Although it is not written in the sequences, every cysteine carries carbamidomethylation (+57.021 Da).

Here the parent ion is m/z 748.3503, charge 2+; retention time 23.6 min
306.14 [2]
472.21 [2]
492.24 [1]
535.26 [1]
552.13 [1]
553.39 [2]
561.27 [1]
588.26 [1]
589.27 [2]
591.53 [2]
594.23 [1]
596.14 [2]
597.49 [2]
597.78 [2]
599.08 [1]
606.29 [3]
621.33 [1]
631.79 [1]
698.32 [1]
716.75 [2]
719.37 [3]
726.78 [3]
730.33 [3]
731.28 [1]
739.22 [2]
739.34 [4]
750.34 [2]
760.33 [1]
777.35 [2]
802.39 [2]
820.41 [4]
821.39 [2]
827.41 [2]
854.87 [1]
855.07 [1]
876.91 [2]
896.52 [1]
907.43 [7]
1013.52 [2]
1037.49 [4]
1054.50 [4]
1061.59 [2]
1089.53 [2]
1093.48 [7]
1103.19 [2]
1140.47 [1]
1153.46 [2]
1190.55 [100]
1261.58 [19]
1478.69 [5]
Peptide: SFAPGESTINDMAR (confidence 0.90)
Modified residues: none
Formula: C62H98N18O23S
Theoretical neutral mass: 1494.6773 Da
Mass error: +5.8 ppm
Intensity explained: 68%
Backbone bonds with an ion: 6 of 13
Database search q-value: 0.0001
Precursor neutral mass: 1494.686 Da
Residues whose order the peaks leave open: S1-F2, G5-E6, I9-R14
Peaks accounted for: 1190.55 = y11, 1261.58 = y12, 1093.48 = y10, 907.43 = y8, 820.41 = y7, 739.34 = p-18^2+, 589.27 = b6, 777.35 = b8, 472.21 = int. PGEST, 802.39 = y7-18, 306.14 = b3, 561.27 = a6, 588.26 = y5-18

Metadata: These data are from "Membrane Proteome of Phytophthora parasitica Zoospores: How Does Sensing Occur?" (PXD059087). Taxonomy: Phytophthora nicotianae. Enzyme used for proteolysis: trypsin. Source instrument: timsTOF Pro.